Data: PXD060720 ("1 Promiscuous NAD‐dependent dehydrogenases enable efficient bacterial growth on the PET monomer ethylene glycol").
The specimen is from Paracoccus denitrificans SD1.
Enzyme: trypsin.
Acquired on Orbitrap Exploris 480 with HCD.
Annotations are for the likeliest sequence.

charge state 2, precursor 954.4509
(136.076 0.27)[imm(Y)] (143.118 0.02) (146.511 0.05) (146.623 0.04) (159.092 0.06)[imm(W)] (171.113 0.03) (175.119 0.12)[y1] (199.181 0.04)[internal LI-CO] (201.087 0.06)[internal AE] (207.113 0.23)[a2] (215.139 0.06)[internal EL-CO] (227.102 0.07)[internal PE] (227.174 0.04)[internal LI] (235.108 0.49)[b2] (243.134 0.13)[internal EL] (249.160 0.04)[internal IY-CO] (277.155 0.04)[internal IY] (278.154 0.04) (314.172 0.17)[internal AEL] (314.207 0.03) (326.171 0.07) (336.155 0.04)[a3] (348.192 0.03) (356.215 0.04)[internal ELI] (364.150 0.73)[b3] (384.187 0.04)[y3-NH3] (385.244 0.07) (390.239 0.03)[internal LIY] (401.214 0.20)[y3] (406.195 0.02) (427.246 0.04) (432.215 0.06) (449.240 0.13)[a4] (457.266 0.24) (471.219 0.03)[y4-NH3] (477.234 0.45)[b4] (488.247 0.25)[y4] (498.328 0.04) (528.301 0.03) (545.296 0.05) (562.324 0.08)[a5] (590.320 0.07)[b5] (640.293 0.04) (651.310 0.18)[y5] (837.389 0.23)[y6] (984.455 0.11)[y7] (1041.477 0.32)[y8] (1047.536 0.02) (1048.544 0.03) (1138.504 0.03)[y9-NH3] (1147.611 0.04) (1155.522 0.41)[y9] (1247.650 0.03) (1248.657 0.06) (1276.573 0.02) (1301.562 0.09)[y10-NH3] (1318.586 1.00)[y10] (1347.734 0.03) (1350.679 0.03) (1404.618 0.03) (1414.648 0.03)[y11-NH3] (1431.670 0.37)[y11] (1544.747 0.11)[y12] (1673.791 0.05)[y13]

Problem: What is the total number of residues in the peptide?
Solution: Its length is 15 residues.

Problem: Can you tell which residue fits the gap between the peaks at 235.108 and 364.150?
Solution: A difference of 129.042 is observed; it matches glutamate (E), residue mass 129.043.

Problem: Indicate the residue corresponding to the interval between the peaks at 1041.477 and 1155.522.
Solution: The distance between the peaks is 114.045, which fits the residue mass of asparagine (N), 114.043.

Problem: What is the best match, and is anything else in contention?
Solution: YAELIYNGFWYSPER
Confidence: 0.99

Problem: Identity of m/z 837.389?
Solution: The peak at m/z 837.389 comes from y6, that is, the last 6 residues (WYSPER), charge 1+.

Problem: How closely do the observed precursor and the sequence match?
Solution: The computed m/z is 954.4518; the error is therefore -0.9 ppm.